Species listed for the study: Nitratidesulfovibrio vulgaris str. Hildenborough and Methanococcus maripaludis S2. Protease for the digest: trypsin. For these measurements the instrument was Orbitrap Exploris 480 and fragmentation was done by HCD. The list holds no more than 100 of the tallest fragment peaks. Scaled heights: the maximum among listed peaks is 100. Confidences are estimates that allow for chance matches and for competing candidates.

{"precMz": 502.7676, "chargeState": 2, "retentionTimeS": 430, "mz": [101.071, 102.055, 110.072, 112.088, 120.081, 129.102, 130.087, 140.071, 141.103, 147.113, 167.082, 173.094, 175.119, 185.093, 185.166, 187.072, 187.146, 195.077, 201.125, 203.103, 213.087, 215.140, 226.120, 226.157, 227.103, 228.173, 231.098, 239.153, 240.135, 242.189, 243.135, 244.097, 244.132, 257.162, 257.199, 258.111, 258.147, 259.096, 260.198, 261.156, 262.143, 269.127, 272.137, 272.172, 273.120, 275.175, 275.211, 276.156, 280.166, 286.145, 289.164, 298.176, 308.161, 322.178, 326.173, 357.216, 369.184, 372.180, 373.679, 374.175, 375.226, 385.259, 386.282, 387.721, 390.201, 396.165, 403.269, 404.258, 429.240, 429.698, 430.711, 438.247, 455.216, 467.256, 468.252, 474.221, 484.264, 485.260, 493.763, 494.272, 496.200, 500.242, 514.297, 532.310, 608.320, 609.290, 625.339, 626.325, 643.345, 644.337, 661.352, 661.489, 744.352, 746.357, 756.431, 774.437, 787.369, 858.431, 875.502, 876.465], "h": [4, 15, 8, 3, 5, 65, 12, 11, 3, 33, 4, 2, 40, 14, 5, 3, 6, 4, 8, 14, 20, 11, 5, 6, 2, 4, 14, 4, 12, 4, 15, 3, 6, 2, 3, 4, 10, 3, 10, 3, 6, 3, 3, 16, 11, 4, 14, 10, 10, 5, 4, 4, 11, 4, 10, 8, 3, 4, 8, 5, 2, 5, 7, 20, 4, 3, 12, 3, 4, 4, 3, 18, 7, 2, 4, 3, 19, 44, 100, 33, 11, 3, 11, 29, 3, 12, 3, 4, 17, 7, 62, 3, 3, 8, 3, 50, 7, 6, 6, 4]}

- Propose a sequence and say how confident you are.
  1. ETLEEQKK (secure, 99%)

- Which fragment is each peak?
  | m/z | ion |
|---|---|
| 101.071 | Q immonium |
| 102.055 | a1 |
| 129.102 | y1-H2O |
| 130.087 | y1-NH3 |
| 147.113 | y1 |
| 187.146 | internal TL-CO |
| 203.103 | a2 |
| 213.087 | b2-H2O |
| 215.140 | internal TL |
| 231.098 | b2 |
| 243.135 | internal LE |
| 257.162 | internal QK |
| 257.199 | y2-H2O |
| 258.111 | internal EQ |
| 258.147 | y4-NH3 2+ |
| 275.211 | y2 |
| 322.178 | y5-H2O 2+ |
| 326.173 | b3-H2O |
| 372.180 | internal LEE |
| 385.259 | y3-H2O |
| 387.721 | y6 2+ |
| 403.269 | y3 |
| 429.240 | y7-H2O 2+ |
| 438.247 | y7 2+ |
| 455.216 | b4-H2O |
| 493.763 | p-H2O 2+ |
| 514.297 | y4-H2O |
| 532.310 | y4 |
| 643.345 | y5-H2O |
| 661.352 | y5 |
| 756.431 | y6-H2O |
| 774.437 | y6 |

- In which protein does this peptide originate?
  Tryptophan--tRNA ligase (trpS, Q6LWW2, Methanococcus maripaludis), residues 279 to 286.

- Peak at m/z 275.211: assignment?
  The peak at m/z 275.211 is the ion y2, which here means the last 2 residues (KK), charge 1+.

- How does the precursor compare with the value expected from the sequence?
  The expected m/z is 502.7666, making the error +2.0 ppm.